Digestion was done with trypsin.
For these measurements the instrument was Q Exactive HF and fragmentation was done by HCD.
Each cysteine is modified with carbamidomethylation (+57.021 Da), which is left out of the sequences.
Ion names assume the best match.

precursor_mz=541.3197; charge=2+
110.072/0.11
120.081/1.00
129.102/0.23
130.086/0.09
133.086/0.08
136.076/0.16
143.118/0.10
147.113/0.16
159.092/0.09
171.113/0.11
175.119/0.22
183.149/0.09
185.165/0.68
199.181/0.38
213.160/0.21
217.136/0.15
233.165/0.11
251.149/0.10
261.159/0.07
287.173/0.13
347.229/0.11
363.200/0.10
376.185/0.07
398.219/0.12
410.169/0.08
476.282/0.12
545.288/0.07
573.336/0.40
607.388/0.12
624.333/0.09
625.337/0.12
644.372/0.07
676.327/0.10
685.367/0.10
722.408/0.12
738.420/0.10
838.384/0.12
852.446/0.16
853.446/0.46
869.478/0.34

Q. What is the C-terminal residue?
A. K, lysine.

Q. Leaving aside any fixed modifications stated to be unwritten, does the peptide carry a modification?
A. Nope.

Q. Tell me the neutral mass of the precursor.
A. The calculation (m/z − 1.00728) × 2 returns 1080.625 Da.

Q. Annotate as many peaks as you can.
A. y1 +K = 147.11, y3 +TV = 347.23, y5 +FL = 607.39, y6 +D = 722.41, y7 +F = 869.48, b2 +VL = 213.16, y1-H2O = 129.10, y1-NH3 = 130.09, y7-NH3 = 852.45, a2 = 185.17, internal LF-CO = 233.17, internal LF = 261.16, internal LFD = 376.19, internal FDF = 410.17, F immonium = 120.08

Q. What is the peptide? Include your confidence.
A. VLFDFLTVK
Certainty: almost certain, 99%

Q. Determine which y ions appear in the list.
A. y1, y3, y5, y6 and y7.